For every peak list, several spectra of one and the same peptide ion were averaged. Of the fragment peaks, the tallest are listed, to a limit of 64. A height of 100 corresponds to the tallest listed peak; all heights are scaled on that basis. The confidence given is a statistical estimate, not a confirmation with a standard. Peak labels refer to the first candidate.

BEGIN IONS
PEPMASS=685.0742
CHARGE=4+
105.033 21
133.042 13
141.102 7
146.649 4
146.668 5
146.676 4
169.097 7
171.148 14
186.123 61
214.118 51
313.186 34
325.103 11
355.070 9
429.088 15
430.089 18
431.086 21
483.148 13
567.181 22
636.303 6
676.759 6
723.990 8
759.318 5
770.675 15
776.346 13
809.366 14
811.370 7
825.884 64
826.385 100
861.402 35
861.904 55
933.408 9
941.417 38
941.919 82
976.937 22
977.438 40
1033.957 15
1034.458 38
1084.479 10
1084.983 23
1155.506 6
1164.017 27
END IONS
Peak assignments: {"immonium C(cam)": 133.042, "a2": 186.123, "b2": 214.118, "b3": 313.186, "y15^2": 825.884, "y15^2 13C": 826.385, "y16^2": 861.402, "y16^2 13C": 861.904, "y17^2": 941.417, "y17^2 13C": 941.919, "y18^2": 976.937, "y18^2 13C": 977.438, "y19^2": 1033.957, "y20^2": 1084.479, "y20^2 13C": 1084.983}
Rank 1: NVVVGTTNAC(cam)APSARVGVC(cam)GGSC(cam)KRC(cam) - 90%
Backbone bonds with an ion: 8 of 25; Protein's organism: Homo sapiens

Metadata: The sample is from Homo sapiens. Fragmented using HCD.